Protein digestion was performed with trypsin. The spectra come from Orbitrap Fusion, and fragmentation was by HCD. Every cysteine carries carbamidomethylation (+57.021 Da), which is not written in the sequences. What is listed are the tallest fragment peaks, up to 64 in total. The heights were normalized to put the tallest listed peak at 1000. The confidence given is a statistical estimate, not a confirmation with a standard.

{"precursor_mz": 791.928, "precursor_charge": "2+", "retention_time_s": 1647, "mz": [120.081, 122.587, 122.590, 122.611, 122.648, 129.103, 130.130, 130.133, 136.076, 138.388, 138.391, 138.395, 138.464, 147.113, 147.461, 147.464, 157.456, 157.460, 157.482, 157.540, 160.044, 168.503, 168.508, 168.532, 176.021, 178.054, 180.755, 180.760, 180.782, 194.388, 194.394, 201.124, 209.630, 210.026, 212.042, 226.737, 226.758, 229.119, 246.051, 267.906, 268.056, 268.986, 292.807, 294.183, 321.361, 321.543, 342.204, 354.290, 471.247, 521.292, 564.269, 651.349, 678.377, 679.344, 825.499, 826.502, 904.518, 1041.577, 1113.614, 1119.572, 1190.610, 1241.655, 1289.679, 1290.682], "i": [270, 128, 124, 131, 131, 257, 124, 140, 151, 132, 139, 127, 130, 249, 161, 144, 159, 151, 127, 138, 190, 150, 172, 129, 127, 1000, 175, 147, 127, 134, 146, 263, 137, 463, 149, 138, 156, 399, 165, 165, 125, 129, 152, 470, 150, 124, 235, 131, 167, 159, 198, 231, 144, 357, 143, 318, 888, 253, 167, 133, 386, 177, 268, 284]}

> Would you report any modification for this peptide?
No.

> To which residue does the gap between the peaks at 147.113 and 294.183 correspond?
Measured gap 147.070 versus residue mass 147.068: a match to phenylalanine (F).

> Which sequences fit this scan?
DLIEAHPETLAVFK [0.99]

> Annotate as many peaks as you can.
ion	m/z
immonium F	120.081
y(1)-H2O+	129.103
y(1)+	147.113
a(2)+	201.124
b(2)+	229.119
y(2)+	294.183
b(3)+	342.204
b(4)+	471.247
y(9)++	521.292
a(6)+	651.349
b(6)+	679.344
y(8)+	904.518
y(9)+	1041.577
b(10)+	1119.572
b(11)+	1190.610
y(11)+	1241.655
b(12)+	1289.679
b(12)+ isotope	1290.682

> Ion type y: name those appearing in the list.
y1, y2, y8, y9 and y11.

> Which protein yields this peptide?
Putative membrane protein (KsCSTR_41540, Q1PXM7, Kuenenia stuttgartiensis), residues 11 to 24.

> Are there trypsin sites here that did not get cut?
Zero.